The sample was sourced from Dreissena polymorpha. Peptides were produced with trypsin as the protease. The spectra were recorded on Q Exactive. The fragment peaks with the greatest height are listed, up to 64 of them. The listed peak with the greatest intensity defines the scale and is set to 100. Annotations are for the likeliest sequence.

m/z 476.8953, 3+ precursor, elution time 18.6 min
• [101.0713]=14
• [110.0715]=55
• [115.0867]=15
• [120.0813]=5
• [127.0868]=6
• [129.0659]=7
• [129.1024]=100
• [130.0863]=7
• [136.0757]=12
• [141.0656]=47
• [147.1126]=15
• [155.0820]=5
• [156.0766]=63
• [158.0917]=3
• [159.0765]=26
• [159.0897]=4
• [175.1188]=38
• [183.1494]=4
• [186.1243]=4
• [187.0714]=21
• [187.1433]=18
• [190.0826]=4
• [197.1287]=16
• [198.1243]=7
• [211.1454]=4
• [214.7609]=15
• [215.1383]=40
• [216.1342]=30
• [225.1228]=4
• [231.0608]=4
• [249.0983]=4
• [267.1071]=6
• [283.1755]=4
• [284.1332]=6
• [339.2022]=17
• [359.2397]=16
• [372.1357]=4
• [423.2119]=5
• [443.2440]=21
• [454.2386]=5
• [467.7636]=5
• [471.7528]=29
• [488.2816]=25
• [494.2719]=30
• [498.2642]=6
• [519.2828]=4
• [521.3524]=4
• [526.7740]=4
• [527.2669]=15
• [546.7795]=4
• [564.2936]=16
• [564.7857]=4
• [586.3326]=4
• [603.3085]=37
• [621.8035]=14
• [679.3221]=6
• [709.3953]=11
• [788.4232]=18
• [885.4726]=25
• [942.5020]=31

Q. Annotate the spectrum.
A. y1 (175.1188), y3 (359.2397), y4 (488.2816), y5 (603.3085), y7 (788.4232), y8 (885.4726), y8^2+ (443.2440), y9 (942.5020), y9^2+ (471.7528), y11^2+ (564.2936), y12^2+ (621.8035), y13^2+ (679.3221), b2 (187.0714), y1-17 (158.0917), y10-18^2+ (526.7740), y10-17^2+ (527.2669), a2 (159.0765), int PGK (283.1755), immonium Q (101.0713)

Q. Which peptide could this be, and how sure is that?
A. ADDGQGPGKDEALR
Match probability: 0.99
Other contenders: -